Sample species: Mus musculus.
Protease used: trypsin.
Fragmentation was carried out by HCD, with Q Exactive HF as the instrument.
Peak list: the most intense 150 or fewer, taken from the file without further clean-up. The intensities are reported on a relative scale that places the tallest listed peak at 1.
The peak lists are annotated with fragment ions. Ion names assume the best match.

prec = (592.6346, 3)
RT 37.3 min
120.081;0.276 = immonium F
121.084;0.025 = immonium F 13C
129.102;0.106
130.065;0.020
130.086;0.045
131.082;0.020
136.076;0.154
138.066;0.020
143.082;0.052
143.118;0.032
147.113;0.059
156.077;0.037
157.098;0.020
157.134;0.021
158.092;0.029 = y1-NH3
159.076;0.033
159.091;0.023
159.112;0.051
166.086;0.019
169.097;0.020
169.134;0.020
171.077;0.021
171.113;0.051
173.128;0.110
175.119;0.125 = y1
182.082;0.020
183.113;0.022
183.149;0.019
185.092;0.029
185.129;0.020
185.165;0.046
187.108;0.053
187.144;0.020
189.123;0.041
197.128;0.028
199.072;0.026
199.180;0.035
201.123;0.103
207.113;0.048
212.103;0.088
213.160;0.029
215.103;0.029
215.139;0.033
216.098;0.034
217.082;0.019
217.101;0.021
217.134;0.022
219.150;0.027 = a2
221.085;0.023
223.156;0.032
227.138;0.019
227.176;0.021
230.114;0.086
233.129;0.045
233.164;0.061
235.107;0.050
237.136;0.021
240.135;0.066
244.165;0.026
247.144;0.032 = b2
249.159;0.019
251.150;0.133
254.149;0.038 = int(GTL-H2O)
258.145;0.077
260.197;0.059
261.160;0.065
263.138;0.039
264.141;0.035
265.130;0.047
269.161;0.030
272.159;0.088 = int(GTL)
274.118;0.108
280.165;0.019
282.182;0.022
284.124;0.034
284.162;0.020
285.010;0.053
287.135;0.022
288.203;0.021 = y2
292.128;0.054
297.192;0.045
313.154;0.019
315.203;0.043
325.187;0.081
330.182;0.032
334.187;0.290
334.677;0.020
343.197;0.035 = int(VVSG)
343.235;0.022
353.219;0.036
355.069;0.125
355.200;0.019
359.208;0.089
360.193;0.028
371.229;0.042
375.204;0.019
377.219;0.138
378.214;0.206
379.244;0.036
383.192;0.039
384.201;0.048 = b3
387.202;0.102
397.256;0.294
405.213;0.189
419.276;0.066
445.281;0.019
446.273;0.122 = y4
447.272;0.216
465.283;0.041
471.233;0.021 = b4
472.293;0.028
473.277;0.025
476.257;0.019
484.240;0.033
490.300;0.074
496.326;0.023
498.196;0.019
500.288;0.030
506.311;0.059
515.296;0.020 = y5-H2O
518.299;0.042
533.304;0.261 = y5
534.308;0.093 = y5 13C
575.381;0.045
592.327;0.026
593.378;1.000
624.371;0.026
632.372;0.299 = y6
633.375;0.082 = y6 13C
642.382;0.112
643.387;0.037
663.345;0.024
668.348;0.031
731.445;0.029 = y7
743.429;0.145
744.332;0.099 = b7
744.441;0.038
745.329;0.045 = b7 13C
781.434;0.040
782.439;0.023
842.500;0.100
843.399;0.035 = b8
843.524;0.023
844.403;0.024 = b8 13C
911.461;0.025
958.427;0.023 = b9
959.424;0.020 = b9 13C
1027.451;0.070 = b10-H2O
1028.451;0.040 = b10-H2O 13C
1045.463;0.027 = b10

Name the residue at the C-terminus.
Arginine [R].

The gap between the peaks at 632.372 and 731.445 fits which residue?
They sit 99.073 apart, and that matches valine (V) (residue mass 99.068).

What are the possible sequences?
* FVHSSADVDSVVSGTLR (99%)

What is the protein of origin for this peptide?
Delta-1-pyrroline-5-carboxylate dehydrogenase, mitochondrial (Aldh4a1, Q8CHT0), residues 321 to 337.